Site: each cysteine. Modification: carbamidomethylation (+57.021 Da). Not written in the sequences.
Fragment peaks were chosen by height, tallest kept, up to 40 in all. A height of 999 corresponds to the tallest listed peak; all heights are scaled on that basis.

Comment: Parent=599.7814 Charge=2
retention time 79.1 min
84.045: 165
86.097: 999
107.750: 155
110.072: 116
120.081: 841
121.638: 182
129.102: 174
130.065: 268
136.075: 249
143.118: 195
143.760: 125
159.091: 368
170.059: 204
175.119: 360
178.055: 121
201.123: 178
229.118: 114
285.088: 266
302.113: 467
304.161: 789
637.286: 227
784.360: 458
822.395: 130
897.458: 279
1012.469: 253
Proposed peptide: WDIFFADER (0.99)
Mods: none
Elemental formula: C57H75N13O16
Precursor error: +2.3 ppm
Matched intensity: 68%
Bond coverage: 6 of 8
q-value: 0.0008
From protein: 6-phosphogluconolactonase (ASPBRDRAFT_52938, A0A1L9UTU5)
Protein positions: 73-81
Organism: Aspergillus brasiliensis
Neutral mass: 1197.548 Da
Stretches of unproven order: F5-D7
Peak identities:
84.045: 165 [imm(E-H2O)]
86.097: 999 [imm(L/I)]
107.750: 155 [none]
110.072: 116 [none]
120.081: 841 [imm(F)]
121.638: 182 [none]
129.102: 174 [none]
130.065: 268 [none]
136.075: 249 [none]
143.118: 195 [none]
143.760: 125 [none]
159.091: 368 [imm(W)]
170.059: 204 [none]
175.119: 360 [y1]
178.055: 121 [none]
201.123: 178 [internal DI-CO]
229.118: 114 [internal DI]
285.088: 266 [none]
302.113: 467 [b2]
304.161: 789 [y2]
637.286: 227 [y5]
784.360: 458 [y6]
822.395: 130 [none]
897.458: 279 [none]
1012.469: 253 [y8]

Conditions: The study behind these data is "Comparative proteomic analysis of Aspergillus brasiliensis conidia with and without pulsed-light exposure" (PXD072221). The sample derives from Aspergillus brasiliensis CBS 101740. Recorded for this sample: strain: CBS 101740; material: conidia; treatment: untreated control; dose: 0 J/cm2. For digestion, trypsin was used. Mass spectrometer used: Q Exactive HF.